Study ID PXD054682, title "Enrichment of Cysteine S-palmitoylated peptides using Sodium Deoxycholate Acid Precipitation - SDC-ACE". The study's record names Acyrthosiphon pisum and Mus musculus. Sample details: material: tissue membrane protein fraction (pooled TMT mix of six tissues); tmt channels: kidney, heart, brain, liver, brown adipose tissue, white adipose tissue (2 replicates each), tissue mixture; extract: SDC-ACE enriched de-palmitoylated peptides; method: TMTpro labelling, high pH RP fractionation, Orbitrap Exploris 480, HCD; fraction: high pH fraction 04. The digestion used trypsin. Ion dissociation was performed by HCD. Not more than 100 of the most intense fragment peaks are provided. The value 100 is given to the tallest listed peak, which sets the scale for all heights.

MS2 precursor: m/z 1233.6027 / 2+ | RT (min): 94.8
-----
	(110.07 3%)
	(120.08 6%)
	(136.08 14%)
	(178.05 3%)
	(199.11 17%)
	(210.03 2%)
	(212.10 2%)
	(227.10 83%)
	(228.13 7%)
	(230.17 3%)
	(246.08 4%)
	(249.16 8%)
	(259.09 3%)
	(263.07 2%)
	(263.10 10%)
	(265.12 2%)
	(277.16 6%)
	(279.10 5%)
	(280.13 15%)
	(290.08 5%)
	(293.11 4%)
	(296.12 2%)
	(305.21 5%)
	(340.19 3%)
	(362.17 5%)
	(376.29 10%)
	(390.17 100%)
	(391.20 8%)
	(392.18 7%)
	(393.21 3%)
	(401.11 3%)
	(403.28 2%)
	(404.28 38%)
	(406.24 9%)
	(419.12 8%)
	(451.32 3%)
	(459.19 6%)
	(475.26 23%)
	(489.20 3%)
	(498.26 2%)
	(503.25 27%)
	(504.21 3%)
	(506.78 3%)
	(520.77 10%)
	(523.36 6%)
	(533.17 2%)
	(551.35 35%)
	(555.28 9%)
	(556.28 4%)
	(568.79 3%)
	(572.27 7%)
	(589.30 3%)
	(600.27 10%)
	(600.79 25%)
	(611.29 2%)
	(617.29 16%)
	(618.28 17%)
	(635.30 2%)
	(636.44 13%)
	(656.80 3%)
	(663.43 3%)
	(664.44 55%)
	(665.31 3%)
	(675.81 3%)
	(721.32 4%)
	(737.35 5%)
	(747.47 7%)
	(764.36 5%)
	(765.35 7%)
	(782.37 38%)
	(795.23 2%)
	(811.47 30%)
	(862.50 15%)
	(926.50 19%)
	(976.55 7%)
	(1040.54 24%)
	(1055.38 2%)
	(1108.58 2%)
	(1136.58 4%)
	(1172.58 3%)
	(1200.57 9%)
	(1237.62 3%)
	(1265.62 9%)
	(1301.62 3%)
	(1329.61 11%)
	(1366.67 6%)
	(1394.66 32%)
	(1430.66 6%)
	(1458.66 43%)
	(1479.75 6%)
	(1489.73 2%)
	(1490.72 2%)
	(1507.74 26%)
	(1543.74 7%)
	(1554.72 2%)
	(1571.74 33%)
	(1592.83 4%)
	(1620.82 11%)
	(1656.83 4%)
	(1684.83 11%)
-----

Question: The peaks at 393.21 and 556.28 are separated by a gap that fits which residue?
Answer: The spacing comes out at 163.07. That corresponds to tyrosine (Y), residue mass 163.06.

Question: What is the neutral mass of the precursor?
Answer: 2465.191 Da, where the mass equals 2 times (m/z − 1.00728).

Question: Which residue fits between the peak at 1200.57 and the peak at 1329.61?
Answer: A residue mass of 129.04, that of glutamate (E), matches the observed gap of 129.04.

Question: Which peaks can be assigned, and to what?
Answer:
* 280.13 = y2 +NF
* 393.21 = y3 +L
* 556.28 = y4 +Y
* 782.37 = y6 +PE
* 404.28 = b1 +[TMTpro]-V
* 551.35 = b2 +F
* 664.44 = b3 +I
* 811.47 = b4 +M[Oxidation]
* 926.50 = b5 +D
* 1040.54 = b6 +N
* 1200.57 = b7 +C[Carbamidomethyl]
* 1329.61 = b8 +E
* 1458.66 = b9 +E
* 1571.74 = b10 +L
* 1684.83 = b11 +I
* 263.10 = y2-NH3
* 764.36 = y6-H2O
* 765.35 = y6-NH3
* 747.47 = b4-CH4SO
* 862.50 = b5-CH4SO
* 976.55 = b6-CH4SO
* 1136.58 = b7-CH4SO
* 1265.62 = b8-CH4SO
* 1394.66 = b9-CH4SO
* 1507.74 = b10-CH4SO
* 1554.72 = b10-NH3
* 1620.82 = b11-CH4SO
* 376.29 = a1
* 523.36 = a2
* 636.44 = a3
* 1172.58 = a7
* 1301.62 = a8
* 1430.66 = a9
* 1543.74 = a10
* 1656.83 = a11
* 340.19 = int IPE
* 390.17 = int PEY
* 391.20 = int YLN
* 401.11 = int C[Carbamidomethyl]EE-H2O
* 419.12 = int C[Carbamidomethyl]EE
* 503.25 = int IPEY
* 533.17 = int NC[Carbamidomethyl]EE
* 617.29 = int PEYLN
* 120.08 = F immonium
* 136.08 = Y immonium
* 305.21 = intact tag

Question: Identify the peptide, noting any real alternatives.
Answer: [TMTpro]-VFIM[Oxidation]DNC[Carbamidomethyl]EELIPEYLNF, 99%